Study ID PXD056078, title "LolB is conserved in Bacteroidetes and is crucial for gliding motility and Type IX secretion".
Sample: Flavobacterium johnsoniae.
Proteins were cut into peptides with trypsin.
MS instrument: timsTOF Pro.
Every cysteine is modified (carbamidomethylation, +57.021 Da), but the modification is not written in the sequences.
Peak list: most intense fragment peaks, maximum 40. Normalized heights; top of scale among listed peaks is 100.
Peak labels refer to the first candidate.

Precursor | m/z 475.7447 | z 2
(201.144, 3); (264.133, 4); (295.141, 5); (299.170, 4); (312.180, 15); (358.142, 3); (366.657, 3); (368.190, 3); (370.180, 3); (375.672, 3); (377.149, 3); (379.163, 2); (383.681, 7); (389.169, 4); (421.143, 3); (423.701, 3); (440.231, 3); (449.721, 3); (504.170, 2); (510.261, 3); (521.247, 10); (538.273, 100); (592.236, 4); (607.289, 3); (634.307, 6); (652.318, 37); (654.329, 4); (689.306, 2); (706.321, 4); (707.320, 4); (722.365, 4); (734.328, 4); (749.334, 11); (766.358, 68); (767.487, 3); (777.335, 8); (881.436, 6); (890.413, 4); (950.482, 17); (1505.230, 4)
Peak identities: [(538.273, "y(4)"), (766.358, "y(6)"), (652.318, "y(5)"), (950.482, "precursor"), (312.180, "y(2)"), (749.334, "y(6)-NH3"), (521.247, "y(4)-NH3"), (383.681, "y(6)²⁺"), (634.307, "y(5)-H2O"), (299.170, "b(3)"), (440.231, "y(7)²⁺"), (510.261, "b(5)")]
Best candidate: ALNNPEHR, 99%
Modifications: none | Molecular formula: C39H63N15O13 | Mass error: +2.0 ppm | Share of listed intensity explained: 74% | Cleavages seen: 6 of 7 | Precursor neutral mass: 949.475 Da | Residues whose order the peaks leave open: H7-R8